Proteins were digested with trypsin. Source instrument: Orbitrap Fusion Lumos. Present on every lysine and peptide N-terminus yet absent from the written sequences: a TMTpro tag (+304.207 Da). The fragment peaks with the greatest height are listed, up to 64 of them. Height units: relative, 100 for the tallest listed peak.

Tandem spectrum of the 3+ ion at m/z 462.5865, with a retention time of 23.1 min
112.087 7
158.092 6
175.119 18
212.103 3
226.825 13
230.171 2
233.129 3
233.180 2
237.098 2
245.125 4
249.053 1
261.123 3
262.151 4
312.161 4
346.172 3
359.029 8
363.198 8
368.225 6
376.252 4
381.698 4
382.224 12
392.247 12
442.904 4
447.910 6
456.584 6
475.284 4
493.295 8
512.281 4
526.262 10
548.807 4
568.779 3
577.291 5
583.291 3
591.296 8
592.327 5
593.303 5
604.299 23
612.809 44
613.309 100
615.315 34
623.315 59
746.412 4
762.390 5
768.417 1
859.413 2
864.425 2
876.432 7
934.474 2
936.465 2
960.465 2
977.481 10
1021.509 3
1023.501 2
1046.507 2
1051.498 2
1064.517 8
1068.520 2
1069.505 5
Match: STNRPYTSR (99%)
Chemical formula: C52[13C]7H97N17[15N]2O19; Theoretical neutral mass: 1384.7384 Da; Mass error: -0.5 ppm
Assigned peaks: 175.119 is y1 | 262.151 is y2 | 363.198 is y3 | 526.262 is y4 | 623.315 is y5 | 312.161 is y5++ | 392.247 is b1 | 493.295 is b2 | 382.224 is b4++ | 512.281 is b6++ | 158.092 is y1-NH3 | 245.125 is y2-NH3 | 346.172 is y3-NH3 | 762.390 is y6-NH3 | 381.698 is y6-NH3++ | 876.432 is y7-NH3 | 977.481 is y8-NH3 | 475.284 is b2-H2O | 746.412 is b4-NH3 | 456.584 is p-H2O+++ | 112.087 is immonium R-NH3